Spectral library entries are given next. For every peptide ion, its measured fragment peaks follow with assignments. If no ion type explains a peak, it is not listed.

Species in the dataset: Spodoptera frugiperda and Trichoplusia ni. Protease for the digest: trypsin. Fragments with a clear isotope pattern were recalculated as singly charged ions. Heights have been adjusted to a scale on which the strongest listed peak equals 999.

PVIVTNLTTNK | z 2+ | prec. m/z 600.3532
129.102 63 y1-H2O
147.113 31 y1
169.134 999 a2
185.165 77 int VI-CO
197.129 863 b2
213.160 65 int VI
216.098 69 int TN
228.135 23 int NL
244.129 26 y2-NH3
261.156 93 y2
310.213 312 b3
315.167 39 int VTN
329.183 59 int TNL
345.176 23 y3-NH3
362.204 158 y3
381.286 38 a4
409.281 50 b4
428.254 79 int IVTN
430.230 37 int TNLT
463.252 218 y4
576.335 98 y5
624.372 61 b6
690.379 134 y6
773.417 28 y7-H2O
774.402 36 y7-NH3
791.428 480 y7
872.488 32 y8-H2O
873.476 30 y8-NH3
890.495 568 y8
985.572 43 y9-H2O
986.559 72 y9-NH3
1003.580 904 y9
1102.650 205 y10
1199.701 48 precursor
Confidence in the match: 0.99

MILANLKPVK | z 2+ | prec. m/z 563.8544
129.103 142 y1-H2O
147.113 281 y1
185.129 107 int LA
197.128 142 int PV
217.137 999 a2
245.132 435 b2
299.171 239 int LAN
343.235 223 y3
412.254 127 int ILAN
441.793 148 y8++
698.459 258 y6
769.494 482 y7
882.575 880 y8
Confidence in the match: 0.99

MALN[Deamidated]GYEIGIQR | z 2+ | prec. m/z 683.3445
136.076 35 Imm-Y
175.090 206 a2
175.118 69 y1
203.085 295 b2
303.178 41 y2
316.169 46 b3
473.284 182 y4
586.368 154 y5
715.411 174 y6
878.476 147 y7
935.497 267 y8
1032.506 96 y9-H2O
1050.523 999 y9
1163.611 291 y10
1234.637 74 y11
Confidence in the match: 0.99